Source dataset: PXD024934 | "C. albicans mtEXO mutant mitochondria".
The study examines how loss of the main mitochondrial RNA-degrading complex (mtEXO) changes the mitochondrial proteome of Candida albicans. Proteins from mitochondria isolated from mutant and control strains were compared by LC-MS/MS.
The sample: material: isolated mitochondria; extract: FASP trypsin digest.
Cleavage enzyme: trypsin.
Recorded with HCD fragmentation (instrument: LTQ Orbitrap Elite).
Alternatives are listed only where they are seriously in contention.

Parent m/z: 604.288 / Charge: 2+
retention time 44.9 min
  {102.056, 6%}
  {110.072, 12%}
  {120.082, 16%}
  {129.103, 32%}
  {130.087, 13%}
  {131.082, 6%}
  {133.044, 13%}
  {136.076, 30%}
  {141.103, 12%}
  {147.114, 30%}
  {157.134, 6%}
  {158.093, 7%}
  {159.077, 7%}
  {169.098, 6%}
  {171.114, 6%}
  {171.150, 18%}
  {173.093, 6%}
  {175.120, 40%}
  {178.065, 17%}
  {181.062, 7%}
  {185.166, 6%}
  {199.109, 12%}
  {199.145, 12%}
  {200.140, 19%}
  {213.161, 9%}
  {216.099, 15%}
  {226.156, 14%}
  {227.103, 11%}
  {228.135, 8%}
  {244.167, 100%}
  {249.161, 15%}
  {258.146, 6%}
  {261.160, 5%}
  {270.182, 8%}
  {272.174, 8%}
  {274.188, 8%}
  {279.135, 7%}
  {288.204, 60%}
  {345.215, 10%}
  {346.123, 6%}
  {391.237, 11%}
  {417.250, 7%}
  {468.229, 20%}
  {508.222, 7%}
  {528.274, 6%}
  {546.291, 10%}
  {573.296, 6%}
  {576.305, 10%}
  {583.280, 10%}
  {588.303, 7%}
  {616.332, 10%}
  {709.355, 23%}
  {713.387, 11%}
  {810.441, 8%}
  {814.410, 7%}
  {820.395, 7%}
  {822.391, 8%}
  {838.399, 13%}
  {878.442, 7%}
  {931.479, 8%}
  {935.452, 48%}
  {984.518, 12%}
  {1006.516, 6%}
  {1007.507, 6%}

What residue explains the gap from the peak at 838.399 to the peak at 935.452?
Gap 97.053: proline (P), residue mass 97.053.

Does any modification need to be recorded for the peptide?
The answer is no.

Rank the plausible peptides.
ASNPEYELER
Posterior probability: 99%

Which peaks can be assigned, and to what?
- y7, 935.452
- y1, 175.120
- imm Y, 136.076
- y5, 709.355
- y7²⁺, 468.229
- y6, 838.399
- y4, 546.291
- b2, 159.077
- y1-NH3, 158.093
- y3, 417.250
- y6-H2O, 820.395
- imm E, 102.056
- a2, 131.082

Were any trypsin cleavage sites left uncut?
Missed cleavages: none.

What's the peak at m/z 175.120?
The peak at m/z 175.120 is assigned to y1, which represents the last residue (R), charge 1+.